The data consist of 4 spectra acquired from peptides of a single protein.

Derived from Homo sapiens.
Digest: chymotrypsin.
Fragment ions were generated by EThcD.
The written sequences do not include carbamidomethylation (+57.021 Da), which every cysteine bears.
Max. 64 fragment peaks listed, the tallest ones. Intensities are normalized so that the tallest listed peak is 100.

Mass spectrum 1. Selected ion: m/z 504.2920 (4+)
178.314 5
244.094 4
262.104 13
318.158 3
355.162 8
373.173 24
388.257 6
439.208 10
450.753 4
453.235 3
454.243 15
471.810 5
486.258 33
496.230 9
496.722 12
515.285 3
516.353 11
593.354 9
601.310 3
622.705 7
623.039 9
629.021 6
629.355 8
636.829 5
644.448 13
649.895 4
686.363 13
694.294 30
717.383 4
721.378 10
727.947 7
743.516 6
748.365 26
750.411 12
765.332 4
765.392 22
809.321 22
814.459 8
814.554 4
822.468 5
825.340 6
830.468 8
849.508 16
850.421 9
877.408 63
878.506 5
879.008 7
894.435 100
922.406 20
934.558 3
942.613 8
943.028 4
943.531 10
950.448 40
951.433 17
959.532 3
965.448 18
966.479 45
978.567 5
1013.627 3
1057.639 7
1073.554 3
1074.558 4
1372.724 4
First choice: LEKKKVAQDQLRDKAPF
Certainty: near certain
Also possible: none close
Fragment assignments: [(318.158, "z3"), (388.257, "c3"), (471.810, "c8(2+)"), (516.353, "c4"), (593.354, "c10(2+)"), (601.310, "z10(2+)"), (622.705, "c16(3+)"), (623.039, "c16(3+)+i"), (629.021, "z16(3+)"), (629.355, "z16(3+)+i"), (636.829, "z11(2+)"), (644.448, "c5"), (649.895, "c11(2+)"), (686.363, "z12(2+)"), (717.383, "z6"), (727.947, "c12(2+)"), (743.516, "c6"), (750.411, "z13(2+)"), (814.459, "z14(2+)"), (814.554, "c7"), (822.468, "y14(2+)"), (830.468, "z7"), (849.508, "c14(2+)"), (878.506, "z15(2+)"), (879.008, "z15(2+)+i"), (942.613, "c8"), (943.028, "z16(2+)"), (959.532, "z8+H"), (1057.639, "c9"), (1073.554, "z9"), (1074.558, "z9+H"), (1372.724, "z12+H")]

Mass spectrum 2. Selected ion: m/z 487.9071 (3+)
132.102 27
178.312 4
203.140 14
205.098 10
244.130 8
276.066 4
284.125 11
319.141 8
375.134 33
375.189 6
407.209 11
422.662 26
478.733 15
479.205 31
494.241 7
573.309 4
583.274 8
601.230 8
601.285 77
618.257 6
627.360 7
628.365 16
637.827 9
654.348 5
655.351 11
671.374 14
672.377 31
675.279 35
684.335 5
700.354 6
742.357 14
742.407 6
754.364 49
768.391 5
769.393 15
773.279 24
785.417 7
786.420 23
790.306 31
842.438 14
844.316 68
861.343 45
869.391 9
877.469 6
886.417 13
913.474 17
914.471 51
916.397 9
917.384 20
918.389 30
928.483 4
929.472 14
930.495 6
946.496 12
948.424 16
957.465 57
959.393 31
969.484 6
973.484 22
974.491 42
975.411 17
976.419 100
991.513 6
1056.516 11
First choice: NM[+15.9949]KSGIGRNWPW
Certainty: near certain
Also possible: none close
Fragment assignments: [(205.098, "y1"), (407.209, "c3"), (494.241, "c4"), (637.827, "c11(2+)"), (742.357, "z5"), (842.438, "b8-H2O"), (877.469, "c8"), (913.474, "z7+H"), (928.483, "y7"), (946.496, "a9"), (957.465, "b9-NH3"), (969.484, "z8"), (974.491, "b9"), (991.513, "c9"), (1056.516, "z9")]

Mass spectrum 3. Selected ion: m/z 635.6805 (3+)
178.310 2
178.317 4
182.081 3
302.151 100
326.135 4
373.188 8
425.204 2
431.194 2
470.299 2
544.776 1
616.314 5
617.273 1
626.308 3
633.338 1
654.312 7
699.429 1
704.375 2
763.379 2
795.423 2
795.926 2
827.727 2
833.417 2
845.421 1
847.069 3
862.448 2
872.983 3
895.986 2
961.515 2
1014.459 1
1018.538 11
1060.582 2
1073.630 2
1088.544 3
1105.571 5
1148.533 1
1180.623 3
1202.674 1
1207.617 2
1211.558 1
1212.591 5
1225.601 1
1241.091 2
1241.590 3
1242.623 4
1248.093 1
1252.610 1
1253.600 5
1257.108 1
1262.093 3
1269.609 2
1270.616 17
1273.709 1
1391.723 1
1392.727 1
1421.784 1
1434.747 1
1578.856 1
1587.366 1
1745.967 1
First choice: SGNPIFAEKVM[+15.9949]NIRTVL
Certainty: near certain
Also possible: none close
Fragment assignments: [(373.188, "c4"), (616.314, "b6"), (633.338, "c6"), (699.429, "z6"), (704.375, "c7"), (795.926, "c14(2+)"), (833.417, "c8"), (872.983, "z15(2+)"), (895.986, "c16(2+)"), (961.515, "c9"), (1060.582, "c10"), (1073.630, "z9"), (1202.674, "z10"), (1207.617, "c11"), (1273.709, "z11"), (1421.784, "z12+H"), (1434.747, "c13"), (1745.967, "z15+H")]

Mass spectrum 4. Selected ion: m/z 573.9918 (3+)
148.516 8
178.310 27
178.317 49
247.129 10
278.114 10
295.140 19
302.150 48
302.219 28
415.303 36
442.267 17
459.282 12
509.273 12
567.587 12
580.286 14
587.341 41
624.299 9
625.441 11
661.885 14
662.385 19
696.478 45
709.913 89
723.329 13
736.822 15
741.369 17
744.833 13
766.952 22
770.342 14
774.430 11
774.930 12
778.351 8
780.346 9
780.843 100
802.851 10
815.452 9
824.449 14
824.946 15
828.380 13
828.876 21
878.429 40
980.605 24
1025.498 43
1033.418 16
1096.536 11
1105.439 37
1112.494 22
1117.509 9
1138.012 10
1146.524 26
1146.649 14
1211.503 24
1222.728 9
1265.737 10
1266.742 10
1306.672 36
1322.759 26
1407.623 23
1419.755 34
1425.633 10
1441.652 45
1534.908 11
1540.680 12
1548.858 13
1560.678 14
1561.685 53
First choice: GVKLLPAFHTPSGIPW
Certainty: near certain
Also possible: none close
Fragment assignments: [(302.150, "y2"), (302.219, "c3"), (415.303, "c4"), (625.441, "c6"), (661.885, "c13(2+)"), (662.385, "c13(2+)+i"), (696.478, "c7"), (709.913, "b14(2+)"), (741.369, "z7"), (766.952, "c15(2+)"), (774.430, "z14(2+)"), (774.930, "z14(2+)+i"), (878.429, "z8"), (980.605, "c9"), (1025.498, "z9"), (1096.536, "z10"), (1265.737, "c12"), (1266.742, "c12+i"), (1306.672, "z12"), (1322.759, "c13"), (1419.755, "z13"), (1548.858, "z14+H")]

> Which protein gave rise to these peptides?
Mannosyl-oligosaccharide 1,2-alpha-mannosidase IA (MAN1A1, P33908).

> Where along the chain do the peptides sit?
LEKKKVAQDQLRDKAPF (152-168), GVKLLPAFHTPSGIPW (309-324), NMKSGIGRNWPW (328-339), SGNPIFAEKVMNIRTVL (364-380).

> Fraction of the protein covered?
The peptides include 62 of the 653 residues of the protein (9%).